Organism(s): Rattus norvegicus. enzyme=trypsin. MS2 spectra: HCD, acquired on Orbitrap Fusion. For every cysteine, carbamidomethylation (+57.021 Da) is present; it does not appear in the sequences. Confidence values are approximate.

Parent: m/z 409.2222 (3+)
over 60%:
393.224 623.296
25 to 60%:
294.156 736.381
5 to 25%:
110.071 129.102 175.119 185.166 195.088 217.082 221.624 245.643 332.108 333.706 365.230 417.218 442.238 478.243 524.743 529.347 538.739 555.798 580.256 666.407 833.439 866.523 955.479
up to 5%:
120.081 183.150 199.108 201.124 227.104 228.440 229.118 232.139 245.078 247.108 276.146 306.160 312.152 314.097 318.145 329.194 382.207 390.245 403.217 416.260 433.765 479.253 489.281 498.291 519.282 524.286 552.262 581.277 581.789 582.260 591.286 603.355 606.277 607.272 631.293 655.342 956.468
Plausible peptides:
#1 HGVVPLAT(-h2o)YMR	85%
Modified residues: dehydration on T8 | Elemental formula: C56H88N16O13S | Calculated mass: 1224.6437 Da | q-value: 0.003 | Residues whose order the peaks leave open: H1-G2, T8-Y9
Ions assigned:
  110.071 immonium H
  175.119 y1
  195.088 b2
  245.643 b5^2
  247.108 internal T(-h2o)Y
  276.146 b3-H2O
  294.156 b3
  306.160 y2
  312.152 y5^2
  318.145 internal AT(-h2o)Y
  365.230 a4
  393.224 b4
  403.217 precursor-H2O^3
  417.218 y7^2
  552.262 y4
  603.355 b6
  606.277 y5-NH3
  623.296 y5
  736.381 y6
  833.439 y7